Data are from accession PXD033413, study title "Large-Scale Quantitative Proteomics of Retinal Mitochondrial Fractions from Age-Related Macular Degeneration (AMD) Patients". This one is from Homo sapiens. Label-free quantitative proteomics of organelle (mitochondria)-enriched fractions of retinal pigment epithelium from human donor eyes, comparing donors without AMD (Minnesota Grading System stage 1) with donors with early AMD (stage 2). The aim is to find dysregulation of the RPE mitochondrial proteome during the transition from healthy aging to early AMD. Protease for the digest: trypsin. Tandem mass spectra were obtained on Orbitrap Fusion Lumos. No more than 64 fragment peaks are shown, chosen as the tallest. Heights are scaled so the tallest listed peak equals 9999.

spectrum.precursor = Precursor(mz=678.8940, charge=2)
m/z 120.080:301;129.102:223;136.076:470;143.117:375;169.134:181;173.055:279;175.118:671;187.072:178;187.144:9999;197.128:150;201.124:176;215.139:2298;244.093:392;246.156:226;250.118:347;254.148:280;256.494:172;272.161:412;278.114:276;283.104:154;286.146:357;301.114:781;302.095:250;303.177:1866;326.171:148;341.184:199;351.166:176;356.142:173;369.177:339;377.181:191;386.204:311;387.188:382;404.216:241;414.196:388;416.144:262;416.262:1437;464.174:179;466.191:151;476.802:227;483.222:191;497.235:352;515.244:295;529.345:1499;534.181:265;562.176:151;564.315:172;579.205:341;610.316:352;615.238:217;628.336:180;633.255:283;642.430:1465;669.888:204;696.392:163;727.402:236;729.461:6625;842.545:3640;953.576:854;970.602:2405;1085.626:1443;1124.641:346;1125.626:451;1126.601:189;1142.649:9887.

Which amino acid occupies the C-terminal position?
The residue is arginine (R).

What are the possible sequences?
TLGDQLSLLLGAR
Conf.: very high

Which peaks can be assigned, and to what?
187.14 is a2, 1142.65 is y11, 729.46 is y7, 842.55 is y8, 970.60 is y9, 215.14 is b2, 303.18 is y3, 529.35 is y5, 642.43 is y6, 1085.63 is y10, 416.26 is y4, 953.58 is y9-NH3, 301.11 is GDQ internal, 175.12 is y1, 1125.63 is y11-NH3, 272.16 is b3, 244.09 is DQ internal, 414.20 is LGDQ internal, 387.19 is b4, 610.32 is b6-H2O, 497.24 is b5-H2O, 1124.64 is y11-H2O, 369.18 is b4-H2O, 515.24 is b5, 254.15 is b3-H2O, 173.06 is GD internal, 476.80 is y9-H2O^2+, 246.16 is y2, 669.89 is p-H2O^2+, 201.12 is LS internal, 197.13 is b2-H2O

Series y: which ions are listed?
y1, y2, y3, y4, y5, y6, y7, y8, y9, y10 and y11.

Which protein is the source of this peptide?
C-type mannose receptor 2 (MRC2, Q9UBG0), residues 125 to 137.

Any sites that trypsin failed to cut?
Count: 0.